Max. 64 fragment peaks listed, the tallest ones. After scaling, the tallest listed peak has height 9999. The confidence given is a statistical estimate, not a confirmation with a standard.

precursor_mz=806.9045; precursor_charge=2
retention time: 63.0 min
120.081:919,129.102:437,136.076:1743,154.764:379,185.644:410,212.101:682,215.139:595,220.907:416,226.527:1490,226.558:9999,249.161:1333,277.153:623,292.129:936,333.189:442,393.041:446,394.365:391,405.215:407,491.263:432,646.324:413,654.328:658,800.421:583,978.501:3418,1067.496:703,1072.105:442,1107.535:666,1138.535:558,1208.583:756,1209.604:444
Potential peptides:
- LYQTEPGGIYSAWK (prob. 99%)
Modifications: none
Theoretical neutral mass: 1611.7933 Da
Mass error: +0.7 ppm
Backbone bonds with an ion: 7 of 13
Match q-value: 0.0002
Precursor neutral mass: 1611.794 Da
Order taken from the database: L1-Y2, P6-I9, S11-A12, W13-K14
Peak labels:
333.189  y(2)
491.263  y(4)
654.328  y(5)
978.501  y(9)
1107.535  y(10)
1208.583  y(11)
277.153  b(2)
405.215  b(3)
129.102  y(1)-18
249.161  a(2)
212.101  int PGG
136.076  Y immonium

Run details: The sample originates from Fomitopsis pinicola. Protein digestion was performed with trypsin. Source instrument: Orbitrap Exploris 480.